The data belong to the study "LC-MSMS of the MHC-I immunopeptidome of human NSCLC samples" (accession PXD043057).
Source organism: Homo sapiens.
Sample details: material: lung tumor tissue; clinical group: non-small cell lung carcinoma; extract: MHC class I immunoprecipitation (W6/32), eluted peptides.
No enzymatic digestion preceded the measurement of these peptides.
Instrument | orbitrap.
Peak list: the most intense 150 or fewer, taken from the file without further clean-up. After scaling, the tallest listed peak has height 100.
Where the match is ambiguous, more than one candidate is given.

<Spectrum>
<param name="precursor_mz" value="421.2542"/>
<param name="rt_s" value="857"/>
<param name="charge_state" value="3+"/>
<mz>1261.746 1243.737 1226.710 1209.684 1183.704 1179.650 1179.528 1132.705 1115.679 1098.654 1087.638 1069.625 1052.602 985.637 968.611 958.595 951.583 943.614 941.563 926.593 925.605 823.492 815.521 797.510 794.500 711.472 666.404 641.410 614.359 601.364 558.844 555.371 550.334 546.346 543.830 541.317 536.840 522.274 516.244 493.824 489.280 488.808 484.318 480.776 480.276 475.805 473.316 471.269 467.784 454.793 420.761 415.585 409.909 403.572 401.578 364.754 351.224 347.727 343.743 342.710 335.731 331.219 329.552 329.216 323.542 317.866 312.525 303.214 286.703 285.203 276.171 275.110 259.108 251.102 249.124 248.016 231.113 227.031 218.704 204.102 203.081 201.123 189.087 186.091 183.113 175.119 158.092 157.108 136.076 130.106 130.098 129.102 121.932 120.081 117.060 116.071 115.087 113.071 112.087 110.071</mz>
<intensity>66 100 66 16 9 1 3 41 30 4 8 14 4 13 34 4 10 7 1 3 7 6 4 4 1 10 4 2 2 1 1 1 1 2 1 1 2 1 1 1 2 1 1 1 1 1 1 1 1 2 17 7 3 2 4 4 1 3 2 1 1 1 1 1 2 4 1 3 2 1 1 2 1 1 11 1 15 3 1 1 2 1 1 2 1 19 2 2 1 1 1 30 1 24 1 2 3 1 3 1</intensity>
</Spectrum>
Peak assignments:
ion	m/z
y1	175.119
y2	303.214
y4²⁺	286.703
y5²⁺	364.754
y7	985.637
y7³⁺	329.216
y8	1132.705
b7²⁺	480.276
b8	1087.638
y1-H2O	157.108
y1-NH3	158.092
y2-H2O	285.203
y4-NH3	555.371
y5-NH3	711.472
y7-NH3	968.611
y7-H2O²⁺	484.318
y8-NH3	1115.679
b2-H2O	259.108
b4-H2O	516.244
b7-H2O²⁺	471.269
b8-H2O	1069.625
a2	249.124
precursor	1261.746
immonium R-NH3	112.087
immonium F	120.081
Candidate: EFKERLRKR
Conf.: very high, 99%
Modifications: none; Chemical formula: C55H96N20O14; Calculated mass: 1260.7415 Da; Cleavages seen: 6 of 8; Order taken from the database: K3-E4, L6-R7